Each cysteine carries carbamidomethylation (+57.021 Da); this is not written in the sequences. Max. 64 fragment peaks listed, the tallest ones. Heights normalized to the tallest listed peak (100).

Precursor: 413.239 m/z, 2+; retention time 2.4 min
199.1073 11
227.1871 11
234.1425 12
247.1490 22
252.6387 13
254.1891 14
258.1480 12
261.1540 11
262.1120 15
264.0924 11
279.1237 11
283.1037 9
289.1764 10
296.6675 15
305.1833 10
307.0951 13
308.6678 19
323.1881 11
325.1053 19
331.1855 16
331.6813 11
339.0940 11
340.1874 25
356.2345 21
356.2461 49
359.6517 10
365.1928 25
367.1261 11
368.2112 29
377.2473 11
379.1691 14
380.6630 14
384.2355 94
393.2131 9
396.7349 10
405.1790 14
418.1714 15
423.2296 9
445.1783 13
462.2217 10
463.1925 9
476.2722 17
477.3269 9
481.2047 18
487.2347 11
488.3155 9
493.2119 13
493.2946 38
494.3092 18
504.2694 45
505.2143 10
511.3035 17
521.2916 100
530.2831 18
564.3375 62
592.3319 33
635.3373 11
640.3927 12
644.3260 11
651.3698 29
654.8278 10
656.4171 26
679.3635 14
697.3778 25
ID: RLNHASK - 70%
Explained peaks:
ion	m/z
y2	234.14
b4-NH3++	252.64
b4++	261.15
b5++	296.67
y3	305.18
b6-H2O++	331.19
b6++	340.19
a3	356.25
LNH internal	365.19
b3	384.24
b4-NH3	504.27
b4	521.29
a5	564.34
b5	592.33
y6-H2O	651.37
b6	679.36

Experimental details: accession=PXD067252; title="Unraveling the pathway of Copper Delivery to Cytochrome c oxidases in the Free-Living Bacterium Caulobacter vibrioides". Species of origin: Caulobacter vibrioides NA1000. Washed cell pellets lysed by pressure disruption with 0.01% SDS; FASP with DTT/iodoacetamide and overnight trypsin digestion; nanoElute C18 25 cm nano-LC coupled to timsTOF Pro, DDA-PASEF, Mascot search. Conditions of this sample: strain: NA1000; material: whole cells. The peptides result from digestion with trypsin. Measurements were performed with timsTOF Pro as the instrument.